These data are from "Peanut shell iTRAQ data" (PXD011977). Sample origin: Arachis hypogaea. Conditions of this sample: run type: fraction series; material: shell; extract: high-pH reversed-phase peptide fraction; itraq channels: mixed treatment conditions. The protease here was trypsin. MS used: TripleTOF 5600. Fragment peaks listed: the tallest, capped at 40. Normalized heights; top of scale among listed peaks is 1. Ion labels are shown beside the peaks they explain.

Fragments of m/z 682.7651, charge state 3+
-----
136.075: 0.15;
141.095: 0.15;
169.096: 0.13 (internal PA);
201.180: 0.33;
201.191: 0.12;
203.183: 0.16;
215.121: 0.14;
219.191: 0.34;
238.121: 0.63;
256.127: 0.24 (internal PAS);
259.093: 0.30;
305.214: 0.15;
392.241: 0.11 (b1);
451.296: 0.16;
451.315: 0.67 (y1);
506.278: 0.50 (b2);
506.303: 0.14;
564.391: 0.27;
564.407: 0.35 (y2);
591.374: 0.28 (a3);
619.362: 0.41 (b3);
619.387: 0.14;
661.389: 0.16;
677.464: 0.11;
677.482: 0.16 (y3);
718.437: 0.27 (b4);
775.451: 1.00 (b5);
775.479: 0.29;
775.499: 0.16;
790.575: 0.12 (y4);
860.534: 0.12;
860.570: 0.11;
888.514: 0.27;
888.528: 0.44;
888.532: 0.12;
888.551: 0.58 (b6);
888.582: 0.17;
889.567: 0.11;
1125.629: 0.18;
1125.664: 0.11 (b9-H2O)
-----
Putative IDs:
  [+304.2054]-SNIVGLPASLLLLK[+304.2054]: high, 99%
Modifications: an iTRAQ 8-plex tag on the N-terminus and an iTRAQ 8-plex tag on K14
Molecular formula: C81[13C]14H168N22[15N]2O24
Precursor mass error: -16.6 ppm
Intensity explained: 48%
Backbone bonds with an ion: 10 of 13
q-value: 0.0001
Precursor neutral mass: 2045.273 Da
Order not fixed by the main ion series: P7-L10